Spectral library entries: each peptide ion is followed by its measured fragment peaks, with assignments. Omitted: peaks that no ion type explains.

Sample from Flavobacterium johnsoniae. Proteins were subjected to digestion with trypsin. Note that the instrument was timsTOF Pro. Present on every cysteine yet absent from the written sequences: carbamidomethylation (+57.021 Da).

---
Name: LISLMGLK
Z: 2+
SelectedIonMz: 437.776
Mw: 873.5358
MZ: [260.197,296.198,314.207,317.219,332.162,389.187,415.234,448.256,561.338,597.337,648.374,743.456,761.461]
h: [4,2,2,11,2,13,2,23,6,1,100,5,29]
label: ["y2","b3-H2O","b3","y3","int SLM","int SLMG","int LMGL","y4","y5","b6-H2O","y6","y7-H2O","y7"]
How sure: 99%

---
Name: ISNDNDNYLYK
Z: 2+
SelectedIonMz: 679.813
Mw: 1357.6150
MZ: [310.176,317.108,423.260,430.193,459.149,507.185,586.322,659.263,670.811,700.368,756.278,815.391,912.408,919.346,929.435,936.373,1027.442,1032.428,1044.464,1049.446,1141.482,1158.504,1227.527,1228.513,1245.538,1358.623]
h: [30,7,18,8,4,4,18,5,4,22,5,33,4,12,45,11,6,4,40,6,26,82,20,29,100,55]
label: ["y2","int SND","y3","b4","int NDND","int NDNY","y4","b6","prec-H2O²⁺","y5","b7-NH3","y6","y7-NH3","b8-NH3","y7","b8","y8-NH3","b9-NH3","y8","b9","y9-NH3","y9","y10-H2O","y10-NH3","y10","prec"]
How sure: 99%

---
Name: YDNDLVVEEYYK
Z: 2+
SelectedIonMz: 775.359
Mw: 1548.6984
MZ: [251.102,279.096,310.176,458.186,473.241,490.161,508.167,593.260,602.276,604.228,621.253,692.322,703.295,720.318,731.329,830.391,929.463,1042.543,1271.605,1386.646]
h: [5,16,14,11,10,14,51,29,16,22,27,8,26,18,64,100,92,43,14,10]
label: ["a2","b2","y2","int DNDL","y3","b4-H2O","b4","a5","y4","b5-NH3","b5","a6","b6-NH3","b6","y5","y6","y7","y8","y10","y11"]
How sure: 99%